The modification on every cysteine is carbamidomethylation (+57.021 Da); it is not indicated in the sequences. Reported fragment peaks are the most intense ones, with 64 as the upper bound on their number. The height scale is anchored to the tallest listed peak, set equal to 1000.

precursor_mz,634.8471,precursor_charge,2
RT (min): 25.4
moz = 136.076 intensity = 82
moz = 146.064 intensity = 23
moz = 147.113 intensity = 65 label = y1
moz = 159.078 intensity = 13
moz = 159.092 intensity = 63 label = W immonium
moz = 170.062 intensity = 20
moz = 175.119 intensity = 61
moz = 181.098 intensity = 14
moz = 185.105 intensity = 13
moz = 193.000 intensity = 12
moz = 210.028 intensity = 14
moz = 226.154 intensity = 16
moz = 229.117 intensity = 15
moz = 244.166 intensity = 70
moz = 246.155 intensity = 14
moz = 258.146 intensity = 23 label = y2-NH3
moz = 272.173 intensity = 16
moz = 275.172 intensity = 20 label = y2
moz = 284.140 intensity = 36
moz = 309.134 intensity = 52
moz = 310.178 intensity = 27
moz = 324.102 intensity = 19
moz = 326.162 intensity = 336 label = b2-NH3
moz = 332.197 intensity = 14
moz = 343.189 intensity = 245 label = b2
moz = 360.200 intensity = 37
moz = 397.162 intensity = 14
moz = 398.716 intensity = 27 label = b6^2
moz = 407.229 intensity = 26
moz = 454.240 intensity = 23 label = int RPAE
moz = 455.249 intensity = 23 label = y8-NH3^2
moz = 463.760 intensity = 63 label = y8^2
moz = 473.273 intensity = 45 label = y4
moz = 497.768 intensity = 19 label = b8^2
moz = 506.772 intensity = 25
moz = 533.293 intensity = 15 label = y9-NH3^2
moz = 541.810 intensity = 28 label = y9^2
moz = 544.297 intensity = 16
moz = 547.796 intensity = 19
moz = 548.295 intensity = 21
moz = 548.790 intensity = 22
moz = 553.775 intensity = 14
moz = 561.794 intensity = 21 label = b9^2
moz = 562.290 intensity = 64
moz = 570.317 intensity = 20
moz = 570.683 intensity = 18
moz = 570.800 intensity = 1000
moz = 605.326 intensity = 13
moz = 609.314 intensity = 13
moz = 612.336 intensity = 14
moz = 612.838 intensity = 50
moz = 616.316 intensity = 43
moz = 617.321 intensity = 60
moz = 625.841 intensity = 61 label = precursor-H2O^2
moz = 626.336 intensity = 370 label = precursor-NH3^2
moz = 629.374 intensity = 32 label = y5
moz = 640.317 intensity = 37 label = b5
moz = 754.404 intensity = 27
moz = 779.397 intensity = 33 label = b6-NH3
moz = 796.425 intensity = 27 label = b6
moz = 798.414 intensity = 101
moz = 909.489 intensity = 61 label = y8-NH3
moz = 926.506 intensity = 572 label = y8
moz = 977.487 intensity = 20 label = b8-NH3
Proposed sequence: WRPAERPTQK
Confidence in the match: very high, 99%
Modified residues: none
Elemental formula: C56H89N19O15
Theoretical neutral mass: 1267.6786 Da
Mass error: +0.9 ppm
Intensity explained: 51%
Backbone bonds with an ion: 6 of 9
Precursor neutral mass: 1267.680 Da
Order taken from the database: P3-E5, P7-T8

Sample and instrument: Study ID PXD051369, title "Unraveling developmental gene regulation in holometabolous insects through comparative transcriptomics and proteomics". The origin of the sample is Bombyx mori. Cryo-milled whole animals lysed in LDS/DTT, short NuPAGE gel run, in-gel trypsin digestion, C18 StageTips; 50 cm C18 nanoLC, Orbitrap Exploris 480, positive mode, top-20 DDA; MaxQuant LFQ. Sample details: material: whole animal; time: pupa, day 3 post-pupation; stage: pupa. The proteins had been digested by trypsin. For these measurements the instrument was Orbitrap Exploris 480 and fragmentation was done by HCD.